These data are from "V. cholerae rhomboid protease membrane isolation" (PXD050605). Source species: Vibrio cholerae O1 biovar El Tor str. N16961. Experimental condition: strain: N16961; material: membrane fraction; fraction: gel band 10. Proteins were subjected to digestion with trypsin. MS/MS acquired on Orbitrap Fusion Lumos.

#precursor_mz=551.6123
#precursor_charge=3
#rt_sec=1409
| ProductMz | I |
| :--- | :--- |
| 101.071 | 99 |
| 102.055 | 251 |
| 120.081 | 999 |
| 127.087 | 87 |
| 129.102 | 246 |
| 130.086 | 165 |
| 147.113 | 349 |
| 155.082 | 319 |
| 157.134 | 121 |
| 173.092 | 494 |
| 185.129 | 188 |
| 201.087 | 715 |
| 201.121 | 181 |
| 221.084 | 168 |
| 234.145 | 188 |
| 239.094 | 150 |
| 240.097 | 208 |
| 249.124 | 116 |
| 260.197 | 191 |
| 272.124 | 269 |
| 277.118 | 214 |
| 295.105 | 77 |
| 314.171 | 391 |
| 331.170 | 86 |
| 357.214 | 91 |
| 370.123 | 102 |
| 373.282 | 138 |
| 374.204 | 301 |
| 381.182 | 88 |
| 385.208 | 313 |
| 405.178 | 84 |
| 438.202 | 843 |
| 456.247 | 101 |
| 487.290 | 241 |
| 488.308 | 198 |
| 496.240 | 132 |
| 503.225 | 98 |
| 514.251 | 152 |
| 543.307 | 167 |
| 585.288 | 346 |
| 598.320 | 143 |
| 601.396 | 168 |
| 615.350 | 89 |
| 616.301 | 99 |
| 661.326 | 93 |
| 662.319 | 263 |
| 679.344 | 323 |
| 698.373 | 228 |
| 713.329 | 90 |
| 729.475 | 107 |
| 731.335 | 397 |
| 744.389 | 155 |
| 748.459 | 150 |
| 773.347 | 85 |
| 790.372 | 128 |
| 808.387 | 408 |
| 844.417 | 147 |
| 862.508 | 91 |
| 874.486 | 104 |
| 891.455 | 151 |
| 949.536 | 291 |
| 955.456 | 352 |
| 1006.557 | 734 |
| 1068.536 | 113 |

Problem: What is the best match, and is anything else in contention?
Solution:
#1 AELAEALFEQLGM(+15.99)SK | 0.99

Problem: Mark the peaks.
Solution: y1 +K = 147.113 | y2 +S = 234.145 | y3 +M(+15.99) = 381.182 | y4 +G = 438.202 | y6 +QL = 679.344 | y7 +E = 808.387 | y8 +F = 955.456 | y9 +L = 1068.536 | b2 +AE = 201.087 | b3 +L = 314.171 | b4 +A = 385.208 | b5 +E = 514.251 | b6 +A = 585.288 | b7 +L = 698.373 | y1-18 = 129.102 | y1-17 = 130.086 | y4-64 = 374.204 | y5-64 = 487.290 | y6-64 = 615.350 | y6-17 = 662.319 | y6-18^2 = 331.170 | y7-64 = 744.389 | y7-18 = 790.372 | y8-64 = 891.455 | b5-18 = 496.240 | a2 = 173.092 | a4 = 357.214 | internal LA-28 = 157.134 | internal LA = 185.129 | internal FE-28 = 249.124 | internal AEA = 272.124 | internal FE = 277.118 | internal FEQ = 405.178 | imm. Q = 101.071 | imm. E = 102.055 | imm. F = 120.081

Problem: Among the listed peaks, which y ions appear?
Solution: y1, y2, y3, y4, y6, y7, y8 and y9.

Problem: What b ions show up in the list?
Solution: b2, b3, b4, b5, b6 and b7.